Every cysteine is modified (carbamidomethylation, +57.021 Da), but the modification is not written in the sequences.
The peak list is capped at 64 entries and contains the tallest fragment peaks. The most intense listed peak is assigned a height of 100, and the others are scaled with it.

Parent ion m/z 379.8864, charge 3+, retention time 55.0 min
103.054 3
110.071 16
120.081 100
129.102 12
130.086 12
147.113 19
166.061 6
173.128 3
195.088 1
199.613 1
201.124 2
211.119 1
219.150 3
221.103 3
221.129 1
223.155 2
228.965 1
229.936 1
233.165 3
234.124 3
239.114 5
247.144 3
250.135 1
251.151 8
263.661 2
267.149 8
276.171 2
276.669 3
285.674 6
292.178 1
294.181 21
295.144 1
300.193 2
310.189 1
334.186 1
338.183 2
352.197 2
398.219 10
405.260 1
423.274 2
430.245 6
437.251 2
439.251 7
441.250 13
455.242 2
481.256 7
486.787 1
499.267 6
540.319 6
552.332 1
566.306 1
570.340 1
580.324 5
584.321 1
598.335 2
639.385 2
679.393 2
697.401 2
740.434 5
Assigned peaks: 110.071 is immonium H | 120.081 is immonium F | 129.102 is y1-H2O | 130.086 is y1-NH3 | 147.113 is y1 | 173.128 is int TV-CO | 199.613 is b3^2+ | 201.124 is int TV | 211.119 is int HT-CO | 219.150 is int VF-CO | 221.103 is int HT-H2O | 221.129 is y3^2+ | 223.155 is int IH-CO | 233.165 is a2 | 239.114 is int HT | 247.144 is int VF | 250.135 is b4^2+ | 251.151 is int IH | 267.149 is int FF-CO | 276.171 is y2-H2O | 294.181 is y2 | 295.144 is int FF | 300.193 is int TVV | 334.186 is int IHT-H2O | 338.183 is int HTV | 352.197 is int IHT | 398.219 is b3 | 430.245 is y7-H2O^2+ | 437.251 is int HTVV | 439.251 is y7^2+ | 441.250 is y3 | 481.256 is b4-H2O | 486.787 is y8-H2O^2+ | 499.267 is b4 | 540.319 is y4 | 570.340 is a5 | 580.324 is b5-H2O | 598.335 is b5 | 639.385 is y5 | 679.393 is b6-H2O | 697.401 is b6 | 740.434 is y6
Rank 1: FIHTVVFFK (prob. 0.99)
PTMs: none | Molecular formula: C59H84N12O11 | Calculated mass: 1136.6383 Da | Precursor error: -0.8 ppm | Bond coverage: 7 of 8 | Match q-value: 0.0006 | Observed mass: 1136.637 Da | Cleavage: one end was not made by the enzyme | Order not fixed by the main ion series: F1-I2

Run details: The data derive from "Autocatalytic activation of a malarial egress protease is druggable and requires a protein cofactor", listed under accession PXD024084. The sample comes from Plasmodium falciparum 3D7. Sample conditions: material: schizonts (in human erythrocytes); extract: anti-HA immunoprecipitate, SDS-PAGE gel band; fraction: gel band A. Protease for the digest: trypsin. How were the spectra acquired? On Orbitrap Fusion Lumos, using HCD.